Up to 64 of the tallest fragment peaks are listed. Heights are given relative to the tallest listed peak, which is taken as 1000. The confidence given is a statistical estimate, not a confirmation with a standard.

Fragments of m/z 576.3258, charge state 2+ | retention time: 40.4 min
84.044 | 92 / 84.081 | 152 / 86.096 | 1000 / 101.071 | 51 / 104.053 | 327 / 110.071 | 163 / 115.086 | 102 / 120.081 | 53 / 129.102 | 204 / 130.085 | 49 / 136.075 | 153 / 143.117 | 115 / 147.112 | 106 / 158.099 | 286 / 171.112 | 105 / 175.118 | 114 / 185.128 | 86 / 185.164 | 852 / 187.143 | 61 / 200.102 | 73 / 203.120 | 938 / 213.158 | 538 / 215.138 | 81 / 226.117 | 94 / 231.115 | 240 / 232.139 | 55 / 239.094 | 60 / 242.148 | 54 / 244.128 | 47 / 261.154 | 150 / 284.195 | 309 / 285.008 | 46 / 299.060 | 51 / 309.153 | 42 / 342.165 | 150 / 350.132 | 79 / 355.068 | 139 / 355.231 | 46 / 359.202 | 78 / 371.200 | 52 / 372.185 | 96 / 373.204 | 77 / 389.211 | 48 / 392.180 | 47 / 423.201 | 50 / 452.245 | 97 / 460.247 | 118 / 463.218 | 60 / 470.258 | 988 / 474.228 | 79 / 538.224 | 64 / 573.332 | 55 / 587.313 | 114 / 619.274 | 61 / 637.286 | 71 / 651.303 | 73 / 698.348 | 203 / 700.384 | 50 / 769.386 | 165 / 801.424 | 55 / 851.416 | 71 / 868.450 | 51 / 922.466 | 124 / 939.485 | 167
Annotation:
  147.112 y1
  373.204 y3
  470.258 y4
  698.348 y6
  769.386 y7
  868.450 y8
  939.485 y9
  213.158 b2
  284.195 b3
  129.102 y1-H2O
  130.085 y1-NH3
  452.245 y4-H2O
  922.466 y9-NH3
  185.164 a2
  143.117 int(AV-CO)
  171.112 int(AV)
  185.128 int(IA)
  242.148 int(AVA)
  355.231 int(IAVA)
  423.201 int(PMPP)
  84.044 immonium E-H2O
  84.081 immonium K-NH3
  86.096 immonium L/I
  104.053 immonium M
Putative peptide: VIAVAPMPPEK
Reliability: firm
Mods: none
Monoisotopic mass: 1150.6420 Da
Precursor error: -4.3 ppm
Bonds covered: 7 of 10
From protein: Alternative thymidylate synthase-like protein (NITMOv2_4862, A0A0K2GJU8)
Residues: 10-20
Stretches of unproven order: V1-I2, P6-M7, P9-E10
Likely interfering peptide: MVADYLAQNK (2+, m/z 576.79): b2 231.115, y2 261.154, y3 389.211, y4 460.247, y5 573.332, y7 851.416

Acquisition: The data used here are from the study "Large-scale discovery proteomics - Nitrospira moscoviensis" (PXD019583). The origin of the sample is Nitrospira moscoviensis. Recorded for this sample: run type: fraction series; strain: M-1; genome: NZ_CP011801.1; material: cells; medium: NOB mineral salts medium with nitrite; setting: membrane bioreactor, steady state; extract: soluble protein fraction, high pH reversed-phase fractionated; fraction: high pH fraction 4. Proteins were subjected to digestion with trypsin. Spectra from Q Exactive.